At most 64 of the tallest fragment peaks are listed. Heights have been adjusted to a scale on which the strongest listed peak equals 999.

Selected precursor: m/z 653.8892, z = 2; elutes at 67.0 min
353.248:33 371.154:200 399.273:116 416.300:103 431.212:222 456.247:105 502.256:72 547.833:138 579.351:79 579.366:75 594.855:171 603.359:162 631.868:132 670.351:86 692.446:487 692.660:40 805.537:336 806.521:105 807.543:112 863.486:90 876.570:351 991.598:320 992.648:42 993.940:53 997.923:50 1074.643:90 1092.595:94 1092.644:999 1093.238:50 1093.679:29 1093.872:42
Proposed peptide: TITDAILYLKR - 0.50; TITDALLYLKR - 0.50
These differ only by I and L, which have the same mass.
Marked peaks, assuming the first: 399.273 -> y3-NH3; 416.300 -> y3; 431.212 -> b4; 502.256 -> b5; 579.366 -> y4; 594.855 -> y10-NH3++; 603.359 -> y10++; 692.446 -> y5; 805.537 -> y6; 876.570 -> y7; 991.598 -> y8; 1074.643 -> y9-H2O; 1092.644 -> y9

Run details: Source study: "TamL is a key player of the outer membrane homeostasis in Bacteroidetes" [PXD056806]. Source organism: Flavobacterium johnsoniae. The sample: medium: CYE medium. The protease used was trypsin. For these measurements the instrument was timsTOF Pro.